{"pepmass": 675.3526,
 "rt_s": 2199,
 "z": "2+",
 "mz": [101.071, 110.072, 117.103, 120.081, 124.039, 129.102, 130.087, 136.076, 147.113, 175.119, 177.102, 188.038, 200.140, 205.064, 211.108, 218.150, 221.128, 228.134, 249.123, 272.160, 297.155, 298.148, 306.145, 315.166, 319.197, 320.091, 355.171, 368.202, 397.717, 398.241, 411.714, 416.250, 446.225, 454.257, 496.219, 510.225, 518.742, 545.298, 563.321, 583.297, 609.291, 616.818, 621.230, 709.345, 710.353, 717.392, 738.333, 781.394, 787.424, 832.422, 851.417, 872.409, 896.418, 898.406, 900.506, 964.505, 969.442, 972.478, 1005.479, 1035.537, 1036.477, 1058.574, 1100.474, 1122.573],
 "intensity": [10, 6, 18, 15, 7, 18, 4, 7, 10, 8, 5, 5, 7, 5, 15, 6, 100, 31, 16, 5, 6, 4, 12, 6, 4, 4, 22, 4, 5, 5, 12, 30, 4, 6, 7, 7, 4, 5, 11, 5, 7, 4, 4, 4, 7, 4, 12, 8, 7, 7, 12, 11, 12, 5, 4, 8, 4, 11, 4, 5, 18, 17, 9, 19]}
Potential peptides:
- VQSALLEVM[+15.9949]SEK (prob. 99%)
Elemental formula: C57H100N14O21S
Precursor mass error: -0.1 ppm
Matched intensity: 33%
Backbone bonds with an ion: 8 of 11
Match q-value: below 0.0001
Source protein: Probable transcriptional regulatory protein (FRAAL2159, Q0RNS8)
Residues: 129-140
Organism: Frankia alni
Residues whose order the peaks leave open: V1-Q2, M9-E11
Annotated peaks:
m/z 101.071: Q immonium
m/z 129.102: y1-H2O
m/z 130.087: y1-NH3
m/z 147.113: y1
m/z 200.140: a2
m/z 211.108: b2-NH3
m/z 228.134: b2
m/z 272.160: internal SAL
m/z 297.155: b3-H2O
m/z 315.166: b3
m/z 446.225: y4-CH4SO
m/z 510.225: y4
m/z 609.291: y5
m/z 616.818: y11-H2O^2
m/z 738.333: y6
m/z 787.424: y7-CH4SO
m/z 851.417: y7
m/z 900.506: y8-CH4SO
m/z 964.505: y8
m/z 1035.537: y9
m/z 1058.574: y10-CH4SO
m/z 1122.573: y10
Apparently also in the isolation window: TFGM[+15.9949]DAM[+15.9949]FPTAK (2+), giving y2 218.150, b2 249.123, b3 306.145, y3 319.197, y4 416.250, y5 563.321, y6 710.353, y7 781.394, y8 896.418, y10 1100.474

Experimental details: Organism of origin: Frankia alni ACN14a. Sample details: strain: ACN14a. Peptides were generated by digestion with trypsin. Analysis was carried out on Q Exactive.